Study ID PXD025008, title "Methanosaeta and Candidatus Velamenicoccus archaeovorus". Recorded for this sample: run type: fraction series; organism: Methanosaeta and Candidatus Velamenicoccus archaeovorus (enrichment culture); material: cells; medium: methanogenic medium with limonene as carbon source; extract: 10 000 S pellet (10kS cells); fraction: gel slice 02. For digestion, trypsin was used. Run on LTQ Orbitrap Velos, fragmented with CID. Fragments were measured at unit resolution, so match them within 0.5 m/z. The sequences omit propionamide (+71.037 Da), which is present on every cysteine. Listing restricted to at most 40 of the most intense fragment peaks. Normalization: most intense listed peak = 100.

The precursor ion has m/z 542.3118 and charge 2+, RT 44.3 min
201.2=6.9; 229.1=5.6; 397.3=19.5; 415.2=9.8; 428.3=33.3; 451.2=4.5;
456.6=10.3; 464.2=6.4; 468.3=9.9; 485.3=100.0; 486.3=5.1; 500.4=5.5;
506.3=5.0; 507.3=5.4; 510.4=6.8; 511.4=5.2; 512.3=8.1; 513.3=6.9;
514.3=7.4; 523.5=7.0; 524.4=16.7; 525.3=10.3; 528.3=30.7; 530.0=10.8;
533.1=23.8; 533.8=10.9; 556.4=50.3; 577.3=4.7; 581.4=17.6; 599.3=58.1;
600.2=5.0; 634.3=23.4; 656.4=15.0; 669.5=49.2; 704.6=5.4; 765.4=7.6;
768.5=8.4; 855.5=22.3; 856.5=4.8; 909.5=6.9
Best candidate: DISVLAGPGVR (prob. 0.99)
Modified residues: none
Chemical formula: C47H82N14O15
Error: +0.6 ppm
Bond coverage: 7 of 10
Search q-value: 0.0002
Residues the ladder does not order: D1-I2, P8-V10
Fragment annotation: 201.2 [a2]; 229.1 [b2]; 397.3 [b4-18]; 415.2 [b4]; 428.3 [y4]; 468.3 [y5-17]; 485.3 [y5]; 486.3 [y5 isotope]; 500.4 [a5]; 510.4 [b5-18]; 528.3 [b5]; 533.1 [precursor-18(2+)]; 556.4 [y6]; 581.4 [b6-18]; 599.3 [b6]; 600.2 [b6 isotope]; 656.4 [b7]; 669.5 [y7]; 768.5 [y8]; 855.5 [y9]; 856.5 [y9 isotope]; 909.5 [b10]